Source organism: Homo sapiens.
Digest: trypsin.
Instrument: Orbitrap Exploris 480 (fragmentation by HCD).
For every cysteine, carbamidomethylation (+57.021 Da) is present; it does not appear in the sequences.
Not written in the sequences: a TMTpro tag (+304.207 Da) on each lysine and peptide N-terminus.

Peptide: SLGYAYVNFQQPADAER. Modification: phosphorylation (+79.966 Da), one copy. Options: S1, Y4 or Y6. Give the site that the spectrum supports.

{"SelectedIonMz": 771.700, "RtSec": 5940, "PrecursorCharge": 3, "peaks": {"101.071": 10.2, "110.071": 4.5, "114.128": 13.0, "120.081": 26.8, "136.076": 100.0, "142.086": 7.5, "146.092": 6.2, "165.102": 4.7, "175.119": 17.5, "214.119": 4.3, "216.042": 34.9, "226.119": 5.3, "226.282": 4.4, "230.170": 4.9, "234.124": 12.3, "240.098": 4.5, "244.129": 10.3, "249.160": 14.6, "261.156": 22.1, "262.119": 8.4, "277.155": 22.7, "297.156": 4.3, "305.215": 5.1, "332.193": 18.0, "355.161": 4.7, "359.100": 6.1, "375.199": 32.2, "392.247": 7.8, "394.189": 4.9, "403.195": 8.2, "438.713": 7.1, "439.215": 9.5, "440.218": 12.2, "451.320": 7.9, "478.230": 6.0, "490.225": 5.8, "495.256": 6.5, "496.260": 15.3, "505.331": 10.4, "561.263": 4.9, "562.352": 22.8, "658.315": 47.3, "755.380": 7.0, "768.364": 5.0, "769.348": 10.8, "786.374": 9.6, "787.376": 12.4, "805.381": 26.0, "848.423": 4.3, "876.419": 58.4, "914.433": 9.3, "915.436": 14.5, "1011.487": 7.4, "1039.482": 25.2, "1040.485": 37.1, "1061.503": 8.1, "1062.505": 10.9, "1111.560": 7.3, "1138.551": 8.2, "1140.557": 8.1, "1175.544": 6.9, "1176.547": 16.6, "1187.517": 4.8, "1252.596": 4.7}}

Putting the modification on Y4 matches b4 at 805.381 and b5 at 876.419; putting it on Y6 does not. Supporting ion data: b1 at 392.247, b2 at 505.331 and b3 at 562.352. Fit: Y4, not S1. The modified residue is Y4: SLGY[+79.9663]AYVNFQQPADAER.

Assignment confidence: very high, 99%
What each peak is:
- immonium Y, 136.076
- b5, 876.419
- y6, 658.315
- immonium Y(ph), 216.042
- y3, 375.199
- immonium F, 120.081
- b4, 805.381
- b6, 1039.482
- b3, 562.352
- y1, 175.119
- b4-H2O, 787.376
- NF-CO internal, 234.124
- y7-NH3, 769.348
- b2, 505.331
- immonium Q, 101.071
- y7, 786.374
- y8, 914.433
- NF internal, 262.119
- b7, 1138.551
- y9, 1061.503
- b1, 392.247
- a6, 1011.487
- y10, 1175.544
- y4, 490.225
- QP internal, 226.119
- cleaved tag, 305.215
- y7-H2O, 768.364
- y5, 561.263
- b8, 1252.596
- PADA internal, 355.161
- QPA internal, 297.156
- VN internal, 214.119
- a5, 848.423